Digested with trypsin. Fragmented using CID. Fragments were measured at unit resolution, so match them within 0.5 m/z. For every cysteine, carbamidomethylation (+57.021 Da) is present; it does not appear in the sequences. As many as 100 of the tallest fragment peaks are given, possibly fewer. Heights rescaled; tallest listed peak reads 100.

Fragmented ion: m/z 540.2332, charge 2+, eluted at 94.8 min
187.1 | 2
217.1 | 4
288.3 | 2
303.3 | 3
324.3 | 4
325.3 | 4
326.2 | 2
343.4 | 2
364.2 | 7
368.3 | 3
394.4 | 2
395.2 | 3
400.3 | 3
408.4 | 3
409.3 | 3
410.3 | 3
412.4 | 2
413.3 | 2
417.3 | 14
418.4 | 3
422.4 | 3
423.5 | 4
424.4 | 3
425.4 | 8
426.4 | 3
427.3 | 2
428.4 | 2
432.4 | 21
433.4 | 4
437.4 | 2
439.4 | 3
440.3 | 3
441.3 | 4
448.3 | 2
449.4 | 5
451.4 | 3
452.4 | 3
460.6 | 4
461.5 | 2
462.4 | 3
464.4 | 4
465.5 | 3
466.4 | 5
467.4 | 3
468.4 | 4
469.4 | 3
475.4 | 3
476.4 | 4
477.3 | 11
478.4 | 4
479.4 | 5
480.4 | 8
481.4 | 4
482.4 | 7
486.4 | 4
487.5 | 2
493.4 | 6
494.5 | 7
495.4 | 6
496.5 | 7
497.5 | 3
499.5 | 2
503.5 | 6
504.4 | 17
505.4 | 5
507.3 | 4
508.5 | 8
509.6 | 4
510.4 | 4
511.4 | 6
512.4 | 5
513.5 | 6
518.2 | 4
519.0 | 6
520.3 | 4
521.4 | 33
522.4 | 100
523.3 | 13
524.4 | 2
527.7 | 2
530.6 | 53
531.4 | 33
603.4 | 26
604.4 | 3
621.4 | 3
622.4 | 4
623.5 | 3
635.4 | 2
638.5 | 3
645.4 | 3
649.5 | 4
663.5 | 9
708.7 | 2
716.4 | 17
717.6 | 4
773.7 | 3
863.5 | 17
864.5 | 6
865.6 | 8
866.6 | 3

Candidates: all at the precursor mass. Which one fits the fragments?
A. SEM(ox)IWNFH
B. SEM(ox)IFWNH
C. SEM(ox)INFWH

Answer: A
b and y ion matches: 11 for A, 8 for B and 8 for C.

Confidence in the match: 99%
Annotated peaks:
303.3: y2
417.3: y3
603.4: y4
716.4: y5
863.5: y6
432.4: y6^2
217.1: b2
364.2: b3
477.3: b4
663.5: b5
400.3: y3-NH3
645.4: b5-H2O
418.4: y3 M+1
478.4: b4 M+1
604.4: y4 M+1
717.6: y5 M+1
864.5: y6 M+1